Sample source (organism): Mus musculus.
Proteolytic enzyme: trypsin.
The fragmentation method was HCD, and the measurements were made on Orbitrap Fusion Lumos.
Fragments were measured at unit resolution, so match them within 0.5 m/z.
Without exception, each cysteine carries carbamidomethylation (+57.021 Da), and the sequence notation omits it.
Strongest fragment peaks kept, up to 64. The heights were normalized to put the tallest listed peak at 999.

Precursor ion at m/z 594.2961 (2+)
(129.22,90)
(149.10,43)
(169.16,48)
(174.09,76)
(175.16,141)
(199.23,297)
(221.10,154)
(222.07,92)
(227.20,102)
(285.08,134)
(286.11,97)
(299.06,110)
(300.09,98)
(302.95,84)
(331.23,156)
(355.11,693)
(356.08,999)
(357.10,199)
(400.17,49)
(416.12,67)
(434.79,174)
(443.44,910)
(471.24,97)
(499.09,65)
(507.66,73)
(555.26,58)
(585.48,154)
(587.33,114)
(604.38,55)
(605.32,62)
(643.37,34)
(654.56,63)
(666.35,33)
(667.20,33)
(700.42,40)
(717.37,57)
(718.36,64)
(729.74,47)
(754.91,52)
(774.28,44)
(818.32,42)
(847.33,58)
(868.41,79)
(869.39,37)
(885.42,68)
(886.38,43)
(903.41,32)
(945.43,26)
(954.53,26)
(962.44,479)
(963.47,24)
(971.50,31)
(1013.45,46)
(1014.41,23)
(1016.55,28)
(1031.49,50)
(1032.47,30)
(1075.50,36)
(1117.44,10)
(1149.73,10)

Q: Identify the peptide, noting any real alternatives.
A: (ac)-MEPALGSERR
Reliability: 99%
Also possible: none close

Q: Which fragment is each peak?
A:
| m/z | ion |
|---|---|
| 175.16 | y1 |
| 331.23 | y2 |
| 604.38 | y5 |
| 717.37 | y6 |
| 885.42 | y8 |
| 443.44 | y8 2+ |
| 174.09 | b1 |
| 400.17 | b3 |
| 471.24 | b4 |
| 1013.45 | b9 |
| 587.33 | y5-NH3 |
| 868.41 | y8-NH3 |
| 285.08 | b2-H2O |
| 302.95 | y5 2+ or b2 |
| 585.48 | p-H2O 2+ |
| 869.39 | y8-NH3 M+1 |
| 886.38 | y8 M+1 |
| 1014.41 | b9 M+1 |

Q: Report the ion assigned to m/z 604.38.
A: The ion observed at m/z 604.38 is y5. It represents the last 5 residues (GSERR), charge 1+.

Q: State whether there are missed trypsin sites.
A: The number of missed sites is 1: after R9.